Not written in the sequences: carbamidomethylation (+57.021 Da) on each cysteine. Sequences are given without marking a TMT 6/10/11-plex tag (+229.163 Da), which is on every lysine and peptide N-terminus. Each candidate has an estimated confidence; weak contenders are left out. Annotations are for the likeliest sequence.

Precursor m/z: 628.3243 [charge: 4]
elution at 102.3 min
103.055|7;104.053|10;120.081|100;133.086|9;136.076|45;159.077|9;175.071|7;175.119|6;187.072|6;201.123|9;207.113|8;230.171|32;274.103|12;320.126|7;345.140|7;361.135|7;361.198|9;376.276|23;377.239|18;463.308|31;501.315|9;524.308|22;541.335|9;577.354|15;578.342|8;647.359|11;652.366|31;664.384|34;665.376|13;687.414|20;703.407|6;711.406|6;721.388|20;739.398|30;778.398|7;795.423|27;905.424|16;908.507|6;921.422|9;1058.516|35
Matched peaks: imm(M) = 104.053, imm(F) = 120.081, int SA = 159.077, int SS = 175.071, int AD = 187.072, int LS = 201.123, whole tag = 230.171, int SAD = 274.103, int FGD = 320.126, int SADA = 345.140, int SSAD = 361.135, y(1) = 376.276, b(1) = 377.239, y(2) = 463.308, b(2) = 524.308, y(3) = 577.354, y(4)-NH3 = 647.359, b(3) = 652.366, y(4) = 664.384, a(4) = 711.406, b(4)-H2O = 721.388, b(4) = 739.398, y(5)-NH3 = 778.398, y(5) = 795.423, y(6) = 908.507, b(7) = 1058.516
Putative peptide: FFQSFGDLSSADAIMSNSK
How sure: 99%
Chemical formula: C106[13C]8H174N24[15N]2O35S
Monoisotopic mass: 2509.2565 Da
Error: +4.6 ppm
Organism: Felis catus
Observed mass: 2509.268 Da
Residues the ladder does not order: F5-D7, L8-A13

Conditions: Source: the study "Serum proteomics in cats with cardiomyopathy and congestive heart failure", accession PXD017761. Sampled organism(s): Felis catus. Sample details: material: serum. Enzyme: trypsin. Spectra were acquired on Q Exactive.